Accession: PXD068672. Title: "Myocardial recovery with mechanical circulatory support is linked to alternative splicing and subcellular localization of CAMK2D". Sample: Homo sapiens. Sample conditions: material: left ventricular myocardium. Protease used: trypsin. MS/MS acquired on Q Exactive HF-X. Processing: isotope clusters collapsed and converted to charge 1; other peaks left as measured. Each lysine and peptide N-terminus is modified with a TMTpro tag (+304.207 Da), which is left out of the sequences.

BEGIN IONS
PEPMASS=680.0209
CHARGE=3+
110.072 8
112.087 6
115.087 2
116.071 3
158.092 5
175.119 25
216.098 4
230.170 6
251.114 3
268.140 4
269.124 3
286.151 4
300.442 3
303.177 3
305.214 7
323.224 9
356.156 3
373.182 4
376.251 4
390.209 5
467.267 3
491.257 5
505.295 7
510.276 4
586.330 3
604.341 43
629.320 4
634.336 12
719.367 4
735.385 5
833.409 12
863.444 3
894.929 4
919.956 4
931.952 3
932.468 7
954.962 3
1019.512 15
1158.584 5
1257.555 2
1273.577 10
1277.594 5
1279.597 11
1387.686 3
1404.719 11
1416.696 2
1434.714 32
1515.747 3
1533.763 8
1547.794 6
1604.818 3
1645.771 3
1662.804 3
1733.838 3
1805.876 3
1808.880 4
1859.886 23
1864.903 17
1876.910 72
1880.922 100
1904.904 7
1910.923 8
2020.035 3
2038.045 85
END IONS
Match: AEETQRSVNDLTSQR
Probability: 99%
Alternative assignments: none close
Formula: C76[13C]7H141N25[15N]2O32
Theoretical neutral mass: 2037.0411 Da
Bond coverage: 13 of 14
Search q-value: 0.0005
Precursor neutral mass: 2037.041 Da
Residues the ladder does not order: S7-V8
Fragment matches: y1 +R 175.119; y2 +Q 303.177; y3 +S 390.209; y4 +T 491.257; y5 +L 604.341; y6 +D 719.367; y7 +N 833.409; y9 +SV 1019.512; y12 +TQR 1404.719; y13 +E 1533.763; y14 +E 1662.804; b1 +A 376.251; b2 +E 505.295; b3 +E 634.336; b4 +T 735.385; b5 +Q 863.444; b6^2 +R 510.276; b10 1434.714; b11 +L 1547.794; y1-NH3 158.092; y2-NH3 286.151; y3-NH3 373.182; y5-H2O 586.330; y10-NH3 1158.584; y12-NH3 1387.686; y13-H2O 1515.747; y14-NH3 1645.771; b10-H2O 1416.696; parent 2038.045; R-NH3 immonium 112.087; intact tag 305.214